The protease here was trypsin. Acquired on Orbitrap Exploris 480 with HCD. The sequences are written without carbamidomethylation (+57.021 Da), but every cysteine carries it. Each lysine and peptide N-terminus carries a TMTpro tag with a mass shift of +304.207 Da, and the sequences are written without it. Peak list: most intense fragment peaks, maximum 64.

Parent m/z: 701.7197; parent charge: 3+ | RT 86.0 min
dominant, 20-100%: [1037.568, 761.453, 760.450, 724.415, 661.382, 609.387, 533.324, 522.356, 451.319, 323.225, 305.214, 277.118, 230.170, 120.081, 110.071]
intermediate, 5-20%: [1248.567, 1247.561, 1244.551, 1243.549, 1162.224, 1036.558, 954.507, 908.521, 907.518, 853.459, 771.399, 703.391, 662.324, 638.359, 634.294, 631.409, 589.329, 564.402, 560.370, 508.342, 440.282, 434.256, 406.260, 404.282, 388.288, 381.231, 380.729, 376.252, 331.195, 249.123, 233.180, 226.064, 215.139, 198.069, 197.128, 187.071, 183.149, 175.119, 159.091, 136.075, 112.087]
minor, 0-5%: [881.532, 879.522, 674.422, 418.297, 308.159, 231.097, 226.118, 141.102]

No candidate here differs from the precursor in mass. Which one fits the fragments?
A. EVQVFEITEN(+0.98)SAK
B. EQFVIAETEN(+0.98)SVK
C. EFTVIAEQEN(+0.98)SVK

A fits best.

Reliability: 99%
Fragment ions:
y1 451.32
y2 522.36
y3 609.39
y4 724.42
y5 853.46
y6 954.51
b1 434.26
b2 533.32
b3 661.38
b4 760.45
b5 907.52
b6 1036.56
a1 406.26
a5 879.52
internal IT-H2O 197.13
internal IT 215.14
internal TE 231.10
internal FE-CO 249.12
internal FE 277.12
imm F 120.08
tag ion 305.21
b5 isotope 908.52